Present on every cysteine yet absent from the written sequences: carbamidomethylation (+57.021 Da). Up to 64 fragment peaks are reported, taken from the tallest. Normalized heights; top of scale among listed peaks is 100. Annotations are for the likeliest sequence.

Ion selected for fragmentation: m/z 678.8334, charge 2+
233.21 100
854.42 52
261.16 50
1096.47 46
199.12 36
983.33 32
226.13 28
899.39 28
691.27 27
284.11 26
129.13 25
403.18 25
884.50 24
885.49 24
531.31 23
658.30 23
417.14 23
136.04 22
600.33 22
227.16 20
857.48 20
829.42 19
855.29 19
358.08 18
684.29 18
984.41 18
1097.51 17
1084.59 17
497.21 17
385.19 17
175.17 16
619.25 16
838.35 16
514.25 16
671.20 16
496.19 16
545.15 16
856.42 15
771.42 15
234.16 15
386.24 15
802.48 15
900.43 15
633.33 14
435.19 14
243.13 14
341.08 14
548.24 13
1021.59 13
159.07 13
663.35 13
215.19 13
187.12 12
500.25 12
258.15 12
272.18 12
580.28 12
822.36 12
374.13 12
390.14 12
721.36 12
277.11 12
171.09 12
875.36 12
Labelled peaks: {"y3": 403.18, "y4": 531.31, "y5": 691.27, "y6": 854.42, "y7": 983.33, "y8": 1096.47, "b2": 261.16, "b3": 374.13, "y2-NH3": 258.15, "y3-H2O": 385.19, "y4-NH3": 514.25, "b2-H2O": 243.13, "a2": 233.21, "imm(Y)": 136.04, "y6 isotope": 855.29, "y7 isotope": 984.41, "y8 isotope": 1097.51}
Sequence: FLLEYCQQQK (almost certain)
Modified residues: only the fixed ones
Error: -1.6 ppm
Matched intensity: 39%
Protein: NAD-dependent epimerase/dehydratase (Tery_2262, Q112T4)
Taxon: Trichodesmium erythraeum
Precursor neutral mass: 1355.652 Da

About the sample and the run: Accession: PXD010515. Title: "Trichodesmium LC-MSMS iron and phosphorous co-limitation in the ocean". This one is from Trichodesmium erythraeum IMS101. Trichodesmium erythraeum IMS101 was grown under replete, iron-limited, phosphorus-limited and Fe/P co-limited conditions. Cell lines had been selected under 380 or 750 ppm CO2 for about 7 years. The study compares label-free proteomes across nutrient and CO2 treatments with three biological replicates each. Recorded for this sample: strain: IMS101. Digestion: trypsin. The measurements were made on Orbitrap Fusion. MS2 resolution: low (0.5 m/z tolerance).